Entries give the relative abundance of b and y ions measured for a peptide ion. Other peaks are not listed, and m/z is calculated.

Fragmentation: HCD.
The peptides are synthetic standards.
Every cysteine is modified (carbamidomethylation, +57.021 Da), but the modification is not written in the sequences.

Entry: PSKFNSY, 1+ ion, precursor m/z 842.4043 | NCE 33
182.081 2 y1
185.092 24 b2
269.113 10 y2
313.187 83 b3
383.156 5 y3
460.255 100 b4
530.225 6 y4
574.298 37 b5
658.320 34 y5
661.330 25 b6
745.352 19 y6

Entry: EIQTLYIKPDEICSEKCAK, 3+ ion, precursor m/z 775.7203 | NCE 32
147.113 9 y1
218.150 7 y2
243.134 15 b2
361.679 4 y6 2+
371.193 12 b3
441.694 12 y7 2+
472.240 11 b4
498.236 3 y8 2+
506.276 22 y4
562.757 5 y9 2+
585.324 4 b5
601.327 4 b10 2+
635.318 7 y5
668.797 45 y11 2+
722.350 22 y6
732.845 53 y12 2+
748.388 3 b6
789.387 18 y13 2+
870.918 31 y14 2+
882.381 35 y7
927.460 21 y15 2+
977.984 20 y16 2+
995.465 9 y8
1042.014 9 y17 2+
1124.507 11 y9
1239.534 7 y10
1336.587 100 y11
1464.682 13 y12
1577.766 7 y13

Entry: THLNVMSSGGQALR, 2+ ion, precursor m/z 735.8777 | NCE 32
175.119 10 y1
239.114 100 b2
288.203 2 y2
352.198 45 b3
359.240 1 y3
466.241 18 b4
544.320 2 y5
565.309 16 b5
601.342 6 y6
685.354 14 y13 2+
688.374 11 y7
696.350 6 b6
775.406 30 y8
783.382 2 b7
906.446 58 y9
1005.515 24 y10
1119.557 72 y11
1183.552 1 b12
1232.642 77 y12

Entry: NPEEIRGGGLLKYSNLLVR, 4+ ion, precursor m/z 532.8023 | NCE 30
175.119 20 y1
212.103 2 b2
274.187 25 y2
387.271 65 y3
398.701 5 b7 2+
422.238 11 b12 3+
432.751 5 y7 2+
476.593 9 b13 3+
496.798 3 y8 2+
500.355 54 y4
505.604 7 b14 3+
543.618 5 b15 3+
581.313 9 b16 3+
596.688 9 y16 3+
614.398 60 y5
632.854 25 b12 2+
639.702 14 y17 3+
672.053 12 y18 3+
701.430 100 y6
714.386 5 b13 2+
757.902 7 b14 2+
814.923 5 b15 2+
864.494 69 y7
871.465 2 b16 2+

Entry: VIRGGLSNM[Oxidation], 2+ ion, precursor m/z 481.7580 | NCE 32
166.053 100 y1
213.160 7 b2
280.096 22 y2
298.698 2 b6 2+
342.214 2 b7 2+
367.128 6 y3
369.261 16 b3
399.235 2 b8 2+
426.282 3 b4
483.304 19 b5
596.388 68 b6
683.420 50 b7
750.356 13 y7
797.463 69 b8
863.440 3 y8

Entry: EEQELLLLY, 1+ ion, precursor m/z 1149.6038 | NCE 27
259.092 7 b2
295.165 3 y2
387.151 17 b3
516.194 23 b4
629.278 55 b5
742.362 100 b6
855.446 75 b7
968.530 18 b8

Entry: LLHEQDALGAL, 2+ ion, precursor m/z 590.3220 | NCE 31
132.102 100 y1
203.139 48 y2
227.175 3 b2
260.160 17 y3
364.234 11 b3
368.685 5 b6 2+
373.245 5 y4
404.203 12 b7 2+
460.745 8 b8 2+
489.256 17 b9 2+
493.277 10 b4
524.775 6 b10 2+
621.336 10 b5
736.362 17 b6
807.400 78 b7
920.484 40 b8
977.505 79 b9
1048.542 36 b10

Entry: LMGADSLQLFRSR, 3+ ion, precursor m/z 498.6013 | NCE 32
175.119 3 y1
245.132 3 b2
262.151 1 y2
302.153 1 b3
503.793 22 y8 2+
561.307 6 y9 2+
596.825 5 y10 2+
616.826 2 b11 2+
625.336 100 y11 2+
690.856 34 y12 2+

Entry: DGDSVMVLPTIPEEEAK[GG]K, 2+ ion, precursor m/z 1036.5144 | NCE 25
288.083 1 b3
375.115 1 b4
474.183 6 b5
605.224 14 b6
628.330 2 y10 2+
684.872 1 y11 2+
704.292 22 b7
799.927 2 y13 2+
817.376 20 b8
944.468 26 y7
1015.477 1 b10
1057.552 3 y8
1128.561 2 b11
1158.600 2 y9
1255.653 100 y10
1368.737 31 y11
1467.805 9 y12
1598.846 7 y13

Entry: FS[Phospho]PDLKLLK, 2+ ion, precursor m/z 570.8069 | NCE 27
147.113 37 y1
260.197 16 y2
315.074 72 b2
373.281 14 y3
413.773 56 y7 2+
497.273 17 y8 2+
501.376 14 y4
527.154 6 b4
614.460 18 y5
640.238 2 b5
729.487 15 y6
826.540 100 y7
881.417 3 b7
993.538 2 y8
994.501 6 b8